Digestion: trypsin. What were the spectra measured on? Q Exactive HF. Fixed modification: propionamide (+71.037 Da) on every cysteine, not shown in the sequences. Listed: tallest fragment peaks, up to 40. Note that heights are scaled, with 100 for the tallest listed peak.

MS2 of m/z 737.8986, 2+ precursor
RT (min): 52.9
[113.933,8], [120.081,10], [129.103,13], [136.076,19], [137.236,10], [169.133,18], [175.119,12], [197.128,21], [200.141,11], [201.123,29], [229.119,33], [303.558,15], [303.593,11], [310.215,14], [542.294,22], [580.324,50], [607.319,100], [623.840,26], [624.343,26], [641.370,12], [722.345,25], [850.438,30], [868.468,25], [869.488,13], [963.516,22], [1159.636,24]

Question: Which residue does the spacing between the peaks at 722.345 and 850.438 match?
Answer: Observed difference: 128.093. Matching residue: lysine (K). Residue mass: 128.095.

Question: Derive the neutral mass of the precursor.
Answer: The value is 1473.783 Da, the product of (m/z − 1.00728) and 2.

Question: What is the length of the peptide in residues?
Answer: The peptide has 13 residues.

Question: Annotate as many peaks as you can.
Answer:
y1 +R	175.119
y5	607.319
y6 +D	722.345
y7 +K	850.438
y8 +L	963.516
y10 +PV	1159.636
y10^2	580.324
y11^2 +S	623.840
b2 +DI	229.119
b8	868.468
a2	201.123
internal PV-CO	169.133
internal PV	197.128
immonium F	120.081
y11^2+i	624.343

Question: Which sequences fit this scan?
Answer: DISPVLKDPTSFR
Assignment confidence: 0.99

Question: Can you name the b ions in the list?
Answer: b2 and b8.

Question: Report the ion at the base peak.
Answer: Peak m/z 607.319 -> y5: the last 5 residues (PTSFR), charge 1+.